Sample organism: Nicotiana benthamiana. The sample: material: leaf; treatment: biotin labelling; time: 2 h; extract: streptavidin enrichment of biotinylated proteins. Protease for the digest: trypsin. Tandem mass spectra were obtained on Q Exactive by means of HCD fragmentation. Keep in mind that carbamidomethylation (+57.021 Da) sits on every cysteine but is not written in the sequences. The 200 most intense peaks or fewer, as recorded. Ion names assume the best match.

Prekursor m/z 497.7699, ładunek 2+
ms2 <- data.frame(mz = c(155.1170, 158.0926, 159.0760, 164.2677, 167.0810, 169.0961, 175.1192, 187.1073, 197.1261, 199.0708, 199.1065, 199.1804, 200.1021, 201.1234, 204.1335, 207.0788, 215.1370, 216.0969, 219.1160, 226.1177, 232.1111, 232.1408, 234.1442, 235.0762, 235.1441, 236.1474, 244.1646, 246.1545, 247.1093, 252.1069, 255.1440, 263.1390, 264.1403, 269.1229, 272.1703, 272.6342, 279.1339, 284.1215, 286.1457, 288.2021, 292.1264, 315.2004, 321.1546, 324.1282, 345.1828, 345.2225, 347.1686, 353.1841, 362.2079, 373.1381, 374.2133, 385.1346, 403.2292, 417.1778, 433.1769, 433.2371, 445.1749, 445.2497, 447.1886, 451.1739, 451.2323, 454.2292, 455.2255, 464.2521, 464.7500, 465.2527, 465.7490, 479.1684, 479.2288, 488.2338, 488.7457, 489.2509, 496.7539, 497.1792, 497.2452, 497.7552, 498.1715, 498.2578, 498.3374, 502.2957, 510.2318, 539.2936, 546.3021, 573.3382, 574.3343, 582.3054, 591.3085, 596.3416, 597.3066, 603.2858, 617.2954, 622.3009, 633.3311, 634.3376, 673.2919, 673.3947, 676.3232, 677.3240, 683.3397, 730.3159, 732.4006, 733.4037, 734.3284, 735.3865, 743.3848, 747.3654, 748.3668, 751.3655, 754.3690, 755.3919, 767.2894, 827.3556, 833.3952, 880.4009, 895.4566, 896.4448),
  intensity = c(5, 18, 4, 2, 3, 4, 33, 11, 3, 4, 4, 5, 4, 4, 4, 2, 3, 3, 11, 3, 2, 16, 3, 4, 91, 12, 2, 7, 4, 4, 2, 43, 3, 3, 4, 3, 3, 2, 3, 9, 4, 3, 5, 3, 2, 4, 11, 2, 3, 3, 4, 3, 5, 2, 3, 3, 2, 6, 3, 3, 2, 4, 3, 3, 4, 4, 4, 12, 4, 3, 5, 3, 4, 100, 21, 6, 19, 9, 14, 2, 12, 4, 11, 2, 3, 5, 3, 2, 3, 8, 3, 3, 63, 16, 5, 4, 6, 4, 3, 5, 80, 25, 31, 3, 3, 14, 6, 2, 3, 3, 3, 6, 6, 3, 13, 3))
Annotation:
* 175.1192 = y1 +R
* 246.1545 = y2 +A
* 374.2133 = y3 +Q
* 445.2497 = y4 +A
* 546.3021 = y5 +T
* 633.3311 = y6 +S
* 732.4006 = y7 +V
* 895.4566 = y8 +Y
* 263.1390 = b2 +VY
* 362.2079 = b3 +V
* 158.0926 = y1-NH3
* 235.1441 = a2
* 169.0961 = int VS-H2O
* 187.1073 = int VS
* 200.1021 = int AQ
* 236.1474 = a2 iso1
* 264.1403 = b2 iso1
* 634.3376 = y6 iso1
* 733.4037 = y7 iso1
Peptide: VYVSTAQAR
P(correct): 99%
Next best: none found
PTMs: none; Chemical formula: C43H71N13O14; Monoisotopic mass: 993.5243 Da; Bond coverage: 8 of 8; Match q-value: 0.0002; Precursor neutral mass: 993.525 Da